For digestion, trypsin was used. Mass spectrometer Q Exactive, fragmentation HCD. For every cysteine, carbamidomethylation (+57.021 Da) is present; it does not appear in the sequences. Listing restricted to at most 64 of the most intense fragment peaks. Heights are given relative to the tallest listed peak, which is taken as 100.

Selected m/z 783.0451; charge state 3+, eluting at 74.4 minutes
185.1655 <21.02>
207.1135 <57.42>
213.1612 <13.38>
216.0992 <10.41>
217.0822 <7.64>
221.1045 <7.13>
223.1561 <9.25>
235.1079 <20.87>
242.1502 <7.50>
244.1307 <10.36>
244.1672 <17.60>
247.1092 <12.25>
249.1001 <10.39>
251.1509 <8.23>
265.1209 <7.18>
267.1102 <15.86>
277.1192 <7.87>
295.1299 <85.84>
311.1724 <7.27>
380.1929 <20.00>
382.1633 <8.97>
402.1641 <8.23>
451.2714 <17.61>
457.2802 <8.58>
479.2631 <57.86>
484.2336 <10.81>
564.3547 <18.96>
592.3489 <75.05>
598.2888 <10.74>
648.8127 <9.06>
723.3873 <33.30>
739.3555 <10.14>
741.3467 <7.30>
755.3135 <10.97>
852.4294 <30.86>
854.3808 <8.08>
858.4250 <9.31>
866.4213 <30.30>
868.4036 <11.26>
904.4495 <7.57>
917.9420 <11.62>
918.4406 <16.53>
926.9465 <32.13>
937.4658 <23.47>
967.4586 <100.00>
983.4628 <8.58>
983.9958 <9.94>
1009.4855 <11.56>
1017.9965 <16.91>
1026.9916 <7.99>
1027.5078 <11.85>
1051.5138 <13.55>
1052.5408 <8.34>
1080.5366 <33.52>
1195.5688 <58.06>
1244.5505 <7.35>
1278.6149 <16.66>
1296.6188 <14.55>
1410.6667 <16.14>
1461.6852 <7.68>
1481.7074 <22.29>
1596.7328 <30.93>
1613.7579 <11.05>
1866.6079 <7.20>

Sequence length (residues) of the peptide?
Residue count: 20.

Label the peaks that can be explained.
295.1299  y2 +FE
382.1633  y3 +S
866.4213  y7
937.4658  y8 +A
1051.5138  y9 +N
213.1612  b2 +VI
479.2631  b4 +EH
592.3489  b5 +I
723.3873  b6 +M
852.4294  b7 +E
967.4586  b8 +D
484.2336  b8^2
1080.5366  b9 +L
1195.5688  b10 +D
598.2888  b10^2
1296.6188  b11 +T
648.8127  b11^2
1410.6667  b12 +N
1481.7074  b13 +A
741.3467  b13^2
1596.7328  b14 +D
926.9465  b16^2 +KQ
1026.9916  b18^2 +LS
277.1192  y2-H2O
739.3555  y13-H2O^2
1278.6149  b11-H2O
917.9420  b16-H2O^2
918.4406  b16-NH3^2
1017.9965  b18-H2O^2
185.1655  a2
451.2714  a4
564.3547  a5
207.1135  internal-SF-CO
216.0992  internal-TN
217.0822  internal-DT
223.1561  internal-HI-CO
235.1079  internal-SF
242.1502  internal-QL
244.1307  internal-DK
249.1001  internal-EH-H2O
251.1509  internal-HI
267.1102  internal-EH
380.1929  internal-IEH
402.1641  internal-DTNA
457.2802  internal-KQLS

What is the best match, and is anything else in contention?
VIEHIMEDLDTNADKQLSFE
Assignment confidence: 99%

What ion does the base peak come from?
The ion observed at m/z 967.4586 is b8. It represents the first 8 residues (VIEHIMED), charge 1+.

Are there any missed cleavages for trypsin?
1 missed, following K15.

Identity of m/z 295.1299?
Ion y2 is the peak at m/z 295.1299: the last 2 residues (FE), charge 1+.